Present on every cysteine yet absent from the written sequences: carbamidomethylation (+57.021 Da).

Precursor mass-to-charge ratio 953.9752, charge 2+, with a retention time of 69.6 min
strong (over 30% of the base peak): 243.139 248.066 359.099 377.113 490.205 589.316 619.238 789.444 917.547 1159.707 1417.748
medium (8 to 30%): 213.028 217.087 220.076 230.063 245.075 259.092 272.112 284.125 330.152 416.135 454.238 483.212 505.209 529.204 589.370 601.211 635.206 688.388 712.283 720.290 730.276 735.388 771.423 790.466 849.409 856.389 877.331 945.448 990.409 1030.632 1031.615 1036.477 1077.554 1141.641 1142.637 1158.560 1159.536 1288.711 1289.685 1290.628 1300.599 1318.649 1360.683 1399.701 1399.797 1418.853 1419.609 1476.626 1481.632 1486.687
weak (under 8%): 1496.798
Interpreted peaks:
- 688.388: y6
- 789.444: y7
- 917.547: y8
- 1030.632: y9
- 1288.711: y11
- 1417.748: y12
- 248.066: b2
- 377.113: b3
- 490.205: b4
- 619.238: b5
- 877.331: b7
- 990.409: b8
- 771.423: y7-H2O
- 1141.641: y10-H2O
- 1142.637: y10-NH3
- 230.063: b2-H2O
- 359.099: b3-H2O
- 730.276: b6-H2O
- 1300.599: b11-H2O
- 220.076: a2
- 945.448: prec-NH3^2
- 259.092: internal EE
Rank 1: CSELEEELKTVTNNLK (firm)
Elemental formula: C79H135N21O31S; Theoretical neutral mass: 1905.9354 Da; Share of listed intensity explained: 52%; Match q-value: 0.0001; Residues the ladder does not order: C1-S2, V11-K16

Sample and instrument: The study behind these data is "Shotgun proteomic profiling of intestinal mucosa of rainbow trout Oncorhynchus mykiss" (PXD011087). Sample species: Oncorhynchus mykiss. Recorded for this sample: material: posterior intestinal mucosa; treatment: mock exposure (sterile tryptic soya broth); time: 3 days post exposure; extract: FASP tryptic digest. enzyme=trypsin. Mass spectrometer: TripleTOF 5600.